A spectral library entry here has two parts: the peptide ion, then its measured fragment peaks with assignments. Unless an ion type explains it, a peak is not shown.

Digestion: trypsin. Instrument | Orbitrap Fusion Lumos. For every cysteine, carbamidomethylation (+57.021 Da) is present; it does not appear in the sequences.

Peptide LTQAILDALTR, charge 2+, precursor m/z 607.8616
175.119=68% [y1]
197.129=32% [b2-H2O]
460.289=41% [y4]
491.788=39% [y9-H2O++]
575.317=52% [y5]
688.401=100% [y6]
801.484=73% [y7]
872.521=92% [y8]
1000.582=46% [y9]
Assignment confidence: secure

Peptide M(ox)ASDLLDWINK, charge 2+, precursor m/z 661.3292
129.102=36% [y1-H2O]
130.086=12% [y1-NH3]
147.113=24% [y1]
155.082=23% [b2-CH4SO]
159.092=23% [immonium W]
191.085=100% [a2]
219.080=72% [b2]
244.130=14% [y2-NH3]
261.157=85% [y2]
302.114=18% [internal DW]
374.241=29% [y3]
415.197=18% [internal LDW]
421.140=19% [b4]
560.321=52% [y4]
629.327=20% [parent-CH4SO++]
675.347=44% [y5]
698.337=11% [b7-CH4SO]
788.432=48% [y6]
901.512=22% [y7]
1016.543=37% [y8]
1103.574=62% [y9]
1174.610=19% [y10]
Assignment confidence: secure